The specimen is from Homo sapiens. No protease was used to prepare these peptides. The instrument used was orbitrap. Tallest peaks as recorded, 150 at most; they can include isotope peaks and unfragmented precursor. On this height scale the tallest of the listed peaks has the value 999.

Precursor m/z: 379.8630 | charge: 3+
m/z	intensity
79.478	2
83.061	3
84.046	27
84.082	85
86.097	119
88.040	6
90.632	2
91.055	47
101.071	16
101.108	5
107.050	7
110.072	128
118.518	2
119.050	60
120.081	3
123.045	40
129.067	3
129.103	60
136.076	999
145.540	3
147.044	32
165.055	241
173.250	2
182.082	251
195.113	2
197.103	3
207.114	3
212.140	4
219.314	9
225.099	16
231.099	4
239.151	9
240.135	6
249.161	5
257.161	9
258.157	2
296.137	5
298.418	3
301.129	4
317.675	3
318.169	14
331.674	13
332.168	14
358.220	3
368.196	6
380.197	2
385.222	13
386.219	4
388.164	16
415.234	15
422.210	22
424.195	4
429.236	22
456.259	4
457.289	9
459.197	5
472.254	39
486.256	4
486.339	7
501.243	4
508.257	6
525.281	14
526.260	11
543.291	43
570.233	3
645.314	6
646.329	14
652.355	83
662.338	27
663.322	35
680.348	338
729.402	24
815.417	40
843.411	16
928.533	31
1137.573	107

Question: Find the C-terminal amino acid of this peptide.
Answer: Tyrosine, i.e. Y.

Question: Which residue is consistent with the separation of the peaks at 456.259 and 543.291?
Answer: A residue mass of 87.032, that of serine (S), matches the observed gap of 87.032.

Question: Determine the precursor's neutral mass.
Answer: In daltons, 1136.567, from (m/z − 1.00728) × 3.

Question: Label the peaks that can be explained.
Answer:
- 182.082: y1 +Y
- 257.161: b2 +KQ
- 385.222: b3 +Q
- 456.259: b4 +A
- 543.291: b5 +S
- 680.348: b6 +H
- 843.411: b7 +Y
- 422.210: b7^2
- 239.151: b2-18
- 240.135: b2-17
- 120.081: b2-18^2
- 368.196: b3-17
- 525.281: b5-18
- 526.260: b5-17
- 662.338: b6-18
- 663.322: b6-17
- 331.674: b6-18^2
- 332.168: b6-17^2
- 101.108: a1
- 652.355: a6
- 815.417: a7
- 1137.573: precursor
- 197.103: int. SH-28
- 225.099: int. SH
- 296.137: int. ASH
- 301.129: int. HY
- 388.164: int. SHY
- 424.195: int. QASH
- 459.197: int. ASHY
- 501.243: int. SHYL
- 84.046: immonium Q-17
- 84.082: immonium K-17
- 86.097: immonium L/I
- 101.071: immonium Q
- 110.072: immonium H
- 136.076: immonium Y

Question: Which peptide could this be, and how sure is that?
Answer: KQQASHYLY, almost certain, 99%

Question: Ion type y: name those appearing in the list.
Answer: y1.